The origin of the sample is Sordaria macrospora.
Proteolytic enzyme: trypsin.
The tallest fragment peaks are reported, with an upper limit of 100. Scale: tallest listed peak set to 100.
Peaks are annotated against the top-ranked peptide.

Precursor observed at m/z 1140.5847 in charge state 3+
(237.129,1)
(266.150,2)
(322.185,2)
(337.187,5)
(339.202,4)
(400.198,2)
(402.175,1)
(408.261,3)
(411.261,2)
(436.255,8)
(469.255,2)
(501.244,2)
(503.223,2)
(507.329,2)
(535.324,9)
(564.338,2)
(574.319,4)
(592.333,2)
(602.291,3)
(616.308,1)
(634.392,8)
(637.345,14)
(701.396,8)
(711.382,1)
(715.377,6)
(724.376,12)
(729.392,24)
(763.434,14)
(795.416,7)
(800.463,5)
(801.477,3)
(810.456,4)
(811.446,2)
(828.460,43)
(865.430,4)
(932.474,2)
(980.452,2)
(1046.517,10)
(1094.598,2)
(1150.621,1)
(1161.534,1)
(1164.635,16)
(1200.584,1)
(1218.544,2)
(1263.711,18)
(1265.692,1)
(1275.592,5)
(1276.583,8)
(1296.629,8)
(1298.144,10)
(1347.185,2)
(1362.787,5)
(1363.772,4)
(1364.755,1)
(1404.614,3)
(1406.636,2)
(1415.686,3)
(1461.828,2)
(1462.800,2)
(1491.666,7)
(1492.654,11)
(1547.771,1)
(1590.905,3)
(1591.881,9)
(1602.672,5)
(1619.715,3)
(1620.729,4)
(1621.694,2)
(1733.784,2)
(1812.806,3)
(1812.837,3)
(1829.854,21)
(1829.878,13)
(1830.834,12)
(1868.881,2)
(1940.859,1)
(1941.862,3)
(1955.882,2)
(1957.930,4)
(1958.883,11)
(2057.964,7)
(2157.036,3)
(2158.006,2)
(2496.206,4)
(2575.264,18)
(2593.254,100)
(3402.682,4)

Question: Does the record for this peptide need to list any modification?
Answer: None.

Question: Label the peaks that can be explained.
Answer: 322.19 is y2 +FR; 469.26 is y3 +F; 637.35 is y5 +PA; 724.38 is y6 +S; 795.42 is y7 +A; 932.47 is y8 +H; 1046.52 is y9 +N; 1161.53 is y10 +D; 1218.54 is y11 +G; 1275.59 is y12 +G; 1404.61 is y13 +E; 1491.67 is y14 +S; 1619.72 is y15 +Q; 1829.85 is y17 +PI; 1958.88 is y18 +E; 2057.96 is y19 +V; 2157.04 is y20 +V; 1296.63 is y25²⁺; 592.33 is b5; 729.39 is b6 +H; 828.46 is b7 +V; 1164.64 is b11; 1263.71 is b12 +V; 1362.79 is b13 +V; 1461.83 is b14 +V; 1590.91 is b15 +E; 1602.67 is y15-NH3; 1812.84 is y17-NH3; 1940.86 is y18-H2O; 1941.86 is y18-NH3; 2575.26 is y25-NH3; 411.26 is b4-H2O; 574.32 is b5-H2O; 711.38 is b6-H2O; 810.46 is b7-H2O; 564.34 is a5; 701.40 is a6; 800.46 is a7; 266.15 is int(PPA); 337.19 is int(PPAA); 339.20 is int(PIQ); 400.20 is int(YHV); 402.18 is int(TYH); 436.26 is int(PPAAV); 501.24 is int(TYHV); 503.22 is int(TTYH); 535.32 is int(PPAAVV); 1620.73 is y15 iso1

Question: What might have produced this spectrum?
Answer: LITTYHVPPAAVVVEPIQSEGGDNHASPAFFR
Reliability: 99%